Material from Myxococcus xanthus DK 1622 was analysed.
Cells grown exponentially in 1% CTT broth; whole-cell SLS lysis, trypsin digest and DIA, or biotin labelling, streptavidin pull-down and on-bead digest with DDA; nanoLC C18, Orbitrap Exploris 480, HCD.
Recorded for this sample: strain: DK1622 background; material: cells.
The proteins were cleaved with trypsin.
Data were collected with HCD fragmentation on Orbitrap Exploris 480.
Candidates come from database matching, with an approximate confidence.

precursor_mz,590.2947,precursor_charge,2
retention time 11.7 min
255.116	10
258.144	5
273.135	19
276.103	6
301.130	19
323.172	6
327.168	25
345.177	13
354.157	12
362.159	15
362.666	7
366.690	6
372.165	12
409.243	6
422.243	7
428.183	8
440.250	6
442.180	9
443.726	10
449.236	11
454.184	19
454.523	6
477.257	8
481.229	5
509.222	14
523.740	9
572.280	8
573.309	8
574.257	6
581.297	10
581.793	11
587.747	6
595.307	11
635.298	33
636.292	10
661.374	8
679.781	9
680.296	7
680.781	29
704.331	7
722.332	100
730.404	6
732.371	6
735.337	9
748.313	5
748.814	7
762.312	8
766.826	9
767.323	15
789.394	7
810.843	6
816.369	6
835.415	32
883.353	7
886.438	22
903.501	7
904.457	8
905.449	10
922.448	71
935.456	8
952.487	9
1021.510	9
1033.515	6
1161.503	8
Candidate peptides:
1) ASVSISGESGTGK	secure, 99%
PTMs: none
Chemical formula: C47H82N14O21
Theoretical neutral mass: 1178.5779 Da
Mass error: -2.6 ppm
Explained intensity: 37%
Bonds covered: 6 of 12
From protein: Sigma-54 dependent DNA-binding reponse regulator Nla6 (nla6, Q1D552)
Protein positions: 165-177
Labelled peaks: y5 at 449.236; y7 at 635.298; y8 at 722.332; y9 at 835.415; y10 at 922.448; y11 at 1021.510; b3 at 258.144; b4 at 345.177; b4-H2O at 327.168; b5-H2O at 440.250